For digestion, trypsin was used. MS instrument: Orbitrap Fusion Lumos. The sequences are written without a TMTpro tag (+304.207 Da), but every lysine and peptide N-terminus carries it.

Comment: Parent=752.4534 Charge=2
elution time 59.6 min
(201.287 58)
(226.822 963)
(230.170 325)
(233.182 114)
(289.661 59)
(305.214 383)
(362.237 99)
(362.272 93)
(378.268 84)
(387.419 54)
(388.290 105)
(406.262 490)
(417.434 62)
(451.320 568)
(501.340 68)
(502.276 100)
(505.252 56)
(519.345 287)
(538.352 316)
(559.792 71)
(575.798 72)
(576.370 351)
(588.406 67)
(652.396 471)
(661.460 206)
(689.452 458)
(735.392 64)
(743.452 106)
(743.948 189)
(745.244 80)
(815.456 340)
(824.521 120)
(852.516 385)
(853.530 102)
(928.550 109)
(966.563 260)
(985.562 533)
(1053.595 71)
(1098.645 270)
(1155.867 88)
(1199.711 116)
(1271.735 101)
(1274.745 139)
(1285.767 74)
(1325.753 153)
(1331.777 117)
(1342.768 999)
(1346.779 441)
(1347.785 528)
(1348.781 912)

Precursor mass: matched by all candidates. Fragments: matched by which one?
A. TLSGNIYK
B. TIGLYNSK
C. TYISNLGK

Option B. b and y ion matches: 6 for A, 14 for B and 4 for C.

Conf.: 0.99
What each peak is:
305.214	whole tag
378.268	a1
406.262	b1
451.320	y1
501.340	b2-H2O
519.345	b2
538.352	y2
576.370	b3
652.396	y3
661.460	a4
689.452	b4
743.452	prec-H2O++
743.948	prec-NH3++
815.456	y4
824.521	a5
852.516	b5
928.550	y5
966.563	b6
985.562	y6
1053.595	b7
1098.645	y7